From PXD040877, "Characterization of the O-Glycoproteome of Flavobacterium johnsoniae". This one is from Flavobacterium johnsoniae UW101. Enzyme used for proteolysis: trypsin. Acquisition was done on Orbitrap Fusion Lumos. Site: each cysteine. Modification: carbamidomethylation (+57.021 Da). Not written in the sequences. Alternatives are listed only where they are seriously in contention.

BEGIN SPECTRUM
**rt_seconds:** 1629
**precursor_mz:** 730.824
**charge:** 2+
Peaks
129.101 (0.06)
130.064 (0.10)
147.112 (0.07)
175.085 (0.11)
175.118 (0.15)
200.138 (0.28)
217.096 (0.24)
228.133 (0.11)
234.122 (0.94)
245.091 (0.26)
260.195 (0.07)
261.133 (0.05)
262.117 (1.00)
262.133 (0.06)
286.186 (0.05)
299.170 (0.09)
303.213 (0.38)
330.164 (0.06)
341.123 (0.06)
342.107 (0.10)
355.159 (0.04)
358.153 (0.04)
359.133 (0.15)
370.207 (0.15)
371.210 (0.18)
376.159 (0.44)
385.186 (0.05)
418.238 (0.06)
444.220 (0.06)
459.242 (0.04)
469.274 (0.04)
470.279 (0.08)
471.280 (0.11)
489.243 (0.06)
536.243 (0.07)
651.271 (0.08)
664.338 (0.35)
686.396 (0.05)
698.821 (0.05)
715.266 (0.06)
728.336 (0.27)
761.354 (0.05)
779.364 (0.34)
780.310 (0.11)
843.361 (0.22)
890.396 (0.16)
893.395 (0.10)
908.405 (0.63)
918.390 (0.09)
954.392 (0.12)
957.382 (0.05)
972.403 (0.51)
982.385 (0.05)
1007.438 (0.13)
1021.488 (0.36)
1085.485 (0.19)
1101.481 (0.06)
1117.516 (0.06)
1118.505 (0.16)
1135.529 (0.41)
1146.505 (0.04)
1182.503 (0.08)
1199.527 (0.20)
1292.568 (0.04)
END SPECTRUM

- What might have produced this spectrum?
  NFNIEDYM(ox)DRK, confident, 99%

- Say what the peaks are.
  129.10 is y1-H2O; 147.11 is y1; 200.14 is internal-NI-CO; 228.13 is internal-NI; 234.12 is a2; 245.09 is b2-NH3; 262.12 is b2; 286.19 is y2-NH3; 303.21 is y2; 358.15 is b3-H2O; 359.13 is b3-NH3; 376.16 is b3; 418.24 is y3; 489.24 is b4; 664.34 is y5-CH4SO; 698.82 is precursor-CH4SO^2; 728.34 is y5; 779.36 is y6-CH4SO; 843.36 is y6; 908.41 is y7-CH4SO; 954.39 is y7-H2O; 972.40 is y7; 1021.49 is y8-CH4SO; 1085.49 is y8; 1135.53 is y9-CH4SO; 1182.50 is y9-NH3; 1199.53 is y9

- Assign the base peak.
  m/z 262.117 = b2; the first 2 residues (NF), charge 1+.

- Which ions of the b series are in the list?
  b2, b3 and b4.

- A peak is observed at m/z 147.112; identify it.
  It is y1 at m/z 147.112: the last residue (K), charge 1+.